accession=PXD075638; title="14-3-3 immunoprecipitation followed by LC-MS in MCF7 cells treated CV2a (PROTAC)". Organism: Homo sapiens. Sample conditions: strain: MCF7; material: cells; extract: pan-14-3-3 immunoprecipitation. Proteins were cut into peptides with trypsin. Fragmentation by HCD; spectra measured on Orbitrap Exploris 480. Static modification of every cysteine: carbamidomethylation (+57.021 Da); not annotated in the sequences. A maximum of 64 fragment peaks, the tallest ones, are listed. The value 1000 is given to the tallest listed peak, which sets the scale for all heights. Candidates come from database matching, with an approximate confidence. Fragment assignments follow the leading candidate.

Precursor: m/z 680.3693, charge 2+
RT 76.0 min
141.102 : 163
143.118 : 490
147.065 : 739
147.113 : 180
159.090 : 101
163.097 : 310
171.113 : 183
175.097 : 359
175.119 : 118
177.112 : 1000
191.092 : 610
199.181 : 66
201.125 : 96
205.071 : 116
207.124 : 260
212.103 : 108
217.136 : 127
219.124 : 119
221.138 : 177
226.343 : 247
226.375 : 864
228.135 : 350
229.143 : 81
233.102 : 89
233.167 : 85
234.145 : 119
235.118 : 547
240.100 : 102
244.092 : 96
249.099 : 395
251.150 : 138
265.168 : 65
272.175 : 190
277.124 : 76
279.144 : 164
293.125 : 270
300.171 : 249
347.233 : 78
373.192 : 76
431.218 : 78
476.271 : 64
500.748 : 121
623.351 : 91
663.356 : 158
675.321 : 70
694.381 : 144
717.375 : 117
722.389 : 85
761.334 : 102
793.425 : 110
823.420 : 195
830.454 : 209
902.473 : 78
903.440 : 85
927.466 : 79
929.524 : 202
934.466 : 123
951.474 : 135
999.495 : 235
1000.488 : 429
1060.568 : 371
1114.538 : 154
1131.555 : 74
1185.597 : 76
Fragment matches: y1 (175.119), y2 (272.175), y6 (717.375), y7 (830.454), y8 (929.524), y9 (1060.568), b2 (300.171), b3 (431.218), b10 (1185.597), W immonium (159.090)
Match: LWMVLNTVMPR
Estimated confidence: very likely, 90%
PTMs: none
Formula: C62H102N16O14S2
Calculated mass: 1358.7203 Da
Error: +2.8 ppm
Intensity explained: 13%
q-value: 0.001
Protein match: Integrator complex subunit 2 (INTS2, Q9H0H0)
Precursor neutral mass: 1358.724 Da
Order not fixed by the main ion series: L1-W2, N6-M9
Likely interfering peptide: GIVDQSQQAYQEAFEISK (3+), giving y1 (147.113), b2 (171.113), y2 (234.145), y4 (476.271), y6 (694.381), y7 (823.420), y8 (951.474), y9 (1114.538)